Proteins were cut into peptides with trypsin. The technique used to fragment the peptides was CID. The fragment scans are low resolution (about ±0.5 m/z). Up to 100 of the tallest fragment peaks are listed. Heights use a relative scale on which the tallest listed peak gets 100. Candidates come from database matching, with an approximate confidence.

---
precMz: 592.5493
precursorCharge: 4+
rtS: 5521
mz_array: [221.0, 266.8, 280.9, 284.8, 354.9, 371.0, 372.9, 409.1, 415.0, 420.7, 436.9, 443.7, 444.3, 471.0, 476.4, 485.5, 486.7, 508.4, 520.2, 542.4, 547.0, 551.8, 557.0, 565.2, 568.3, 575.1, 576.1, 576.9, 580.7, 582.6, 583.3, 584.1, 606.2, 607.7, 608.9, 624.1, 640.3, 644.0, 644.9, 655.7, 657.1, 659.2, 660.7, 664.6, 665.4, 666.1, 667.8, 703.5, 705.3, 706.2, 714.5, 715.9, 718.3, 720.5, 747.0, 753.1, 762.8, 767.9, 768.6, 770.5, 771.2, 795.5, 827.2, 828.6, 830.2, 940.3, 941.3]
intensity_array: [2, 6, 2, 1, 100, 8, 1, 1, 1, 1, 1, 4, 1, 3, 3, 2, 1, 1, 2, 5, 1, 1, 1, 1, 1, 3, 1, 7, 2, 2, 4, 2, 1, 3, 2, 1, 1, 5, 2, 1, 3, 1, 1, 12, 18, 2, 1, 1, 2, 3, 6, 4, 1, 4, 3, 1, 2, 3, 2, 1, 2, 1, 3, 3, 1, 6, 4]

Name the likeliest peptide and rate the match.
(-17.03)-QPDLFKDIVNMLMHHDRFK, 99%

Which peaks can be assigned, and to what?
- y8++, 542.4
- y9++, 607.7
- y10++, 664.6
- y13++, 828.6
- b7, 827.2
- b8, 940.3
- b8 isotope, 941.3

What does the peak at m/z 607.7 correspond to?
m/z 607.7 is labelled y9++, which refers to the last 9 residues (MLMHHDRFK), charge 2+.